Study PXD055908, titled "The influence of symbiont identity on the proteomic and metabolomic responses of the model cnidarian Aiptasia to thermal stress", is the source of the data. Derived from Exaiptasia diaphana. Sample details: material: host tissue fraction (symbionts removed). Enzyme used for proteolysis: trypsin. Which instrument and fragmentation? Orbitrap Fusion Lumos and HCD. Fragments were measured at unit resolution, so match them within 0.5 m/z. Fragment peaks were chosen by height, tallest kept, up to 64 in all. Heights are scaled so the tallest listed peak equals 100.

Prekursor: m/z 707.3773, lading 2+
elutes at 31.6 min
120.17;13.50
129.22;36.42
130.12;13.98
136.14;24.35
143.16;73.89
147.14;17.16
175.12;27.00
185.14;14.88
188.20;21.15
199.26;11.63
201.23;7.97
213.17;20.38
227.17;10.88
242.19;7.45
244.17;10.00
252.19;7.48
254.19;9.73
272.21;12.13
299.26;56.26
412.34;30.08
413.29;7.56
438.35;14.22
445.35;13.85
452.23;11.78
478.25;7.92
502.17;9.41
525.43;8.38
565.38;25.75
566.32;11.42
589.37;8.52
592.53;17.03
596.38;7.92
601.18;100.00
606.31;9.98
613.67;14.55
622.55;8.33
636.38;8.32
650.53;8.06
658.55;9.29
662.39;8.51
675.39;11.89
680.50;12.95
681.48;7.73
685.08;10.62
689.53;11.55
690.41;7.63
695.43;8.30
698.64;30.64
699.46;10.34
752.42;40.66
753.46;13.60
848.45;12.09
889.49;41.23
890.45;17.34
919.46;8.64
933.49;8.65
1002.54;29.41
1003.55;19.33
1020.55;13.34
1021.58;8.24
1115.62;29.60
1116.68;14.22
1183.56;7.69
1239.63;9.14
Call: (cam)-IQILHGGAESGFK 0.70
Neutral mass: 1412.740 Da
What each peak is:
120.17;13.50 (immonium F)
129.22;36.42 (y1-H2O)
130.12;13.98 (?)
136.14;24.35 (?)
143.16;73.89 (a1)
147.14;17.16 (y1)
175.12;27.00 (?)
185.14;14.88 (?)
188.20;21.15 (?)
199.26;11.63 (?)
201.23;7.97 (?)
213.17;20.38 (?)
227.17;10.88 (?)
242.19;7.45 (?)
244.17;10.00 (?)
252.19;7.48 (?)
254.19;9.73 (?)
272.21;12.13 (?)
299.26;56.26 (b2)
412.34;30.08 (b3)
413.29;7.56 (b3 isotope)
438.35;14.22 (y4)
445.35;13.85 (y9^2+)
452.23;11.78 (?)
478.25;7.92 (?)
502.17;9.41 (?)
525.43;8.38 (b4)
565.38;25.75 (?)
566.32;11.42 (?)
589.37;8.52 (?)
592.53;17.03 (?)
596.38;7.92 (?)
601.18;100.00 (?)
606.31;9.98 (?)
613.67;14.55 (?)
622.55;8.33 (y12^2+)
636.38;8.32 (?)
650.53;8.06 (?)
658.55;9.29 (?)
662.39;8.51 (b5)
675.39;11.89 (?)
680.50;12.95 (?)
681.48;7.73 (?)
685.08;10.62 (?)
689.53;11.55 (?)
690.41;7.63 (?)
695.43;8.30 (y7)
698.64;30.64 (prec-H2O^2+)
699.46;10.34 (?)
752.42;40.66 (y8)
753.46;13.60 (y8 isotope)
848.45;12.09 (?)
889.49;41.23 (y9)
890.45;17.34 (y9 isotope)
919.46;8.64 (?)
933.49;8.65 (?)
1002.54;29.41 (y10)
1003.55;19.33 (y10 isotope)
1020.55;13.34 (?)
1021.58;8.24 (?)
1115.62;29.60 (y11)
1116.68;14.22 (y11 isotope)
1183.56;7.69 (?)
1239.63;9.14 (?)